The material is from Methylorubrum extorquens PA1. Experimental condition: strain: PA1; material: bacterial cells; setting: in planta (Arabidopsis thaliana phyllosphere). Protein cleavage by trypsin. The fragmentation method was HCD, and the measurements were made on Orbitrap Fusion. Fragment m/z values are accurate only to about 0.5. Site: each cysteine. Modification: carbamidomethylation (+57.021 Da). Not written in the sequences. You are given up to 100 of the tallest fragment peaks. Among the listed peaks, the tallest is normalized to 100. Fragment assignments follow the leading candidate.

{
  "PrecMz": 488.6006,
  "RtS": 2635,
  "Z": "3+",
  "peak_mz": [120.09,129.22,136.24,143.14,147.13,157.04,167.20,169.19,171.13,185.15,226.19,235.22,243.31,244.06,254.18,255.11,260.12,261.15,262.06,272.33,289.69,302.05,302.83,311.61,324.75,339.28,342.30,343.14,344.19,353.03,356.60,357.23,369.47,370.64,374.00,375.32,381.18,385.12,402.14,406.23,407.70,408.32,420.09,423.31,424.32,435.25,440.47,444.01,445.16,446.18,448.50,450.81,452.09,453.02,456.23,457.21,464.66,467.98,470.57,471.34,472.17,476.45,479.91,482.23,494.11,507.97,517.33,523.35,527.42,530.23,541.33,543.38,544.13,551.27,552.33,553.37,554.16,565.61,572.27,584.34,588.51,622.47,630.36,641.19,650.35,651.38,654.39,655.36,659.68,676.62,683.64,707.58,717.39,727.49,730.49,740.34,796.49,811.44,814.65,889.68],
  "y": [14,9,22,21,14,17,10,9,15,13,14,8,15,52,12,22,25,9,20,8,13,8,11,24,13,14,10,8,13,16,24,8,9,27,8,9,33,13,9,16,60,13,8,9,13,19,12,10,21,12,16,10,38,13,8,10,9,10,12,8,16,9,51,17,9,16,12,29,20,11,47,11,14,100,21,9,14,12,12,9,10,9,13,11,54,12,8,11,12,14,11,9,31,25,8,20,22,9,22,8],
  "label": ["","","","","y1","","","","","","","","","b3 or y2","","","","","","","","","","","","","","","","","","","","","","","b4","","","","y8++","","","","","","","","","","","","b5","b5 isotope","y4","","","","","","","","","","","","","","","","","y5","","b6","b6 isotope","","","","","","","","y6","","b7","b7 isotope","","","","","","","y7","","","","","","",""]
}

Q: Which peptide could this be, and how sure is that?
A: DAGHAVVPSSSLVPK
Chance of being right: 99%
Other contenders: none close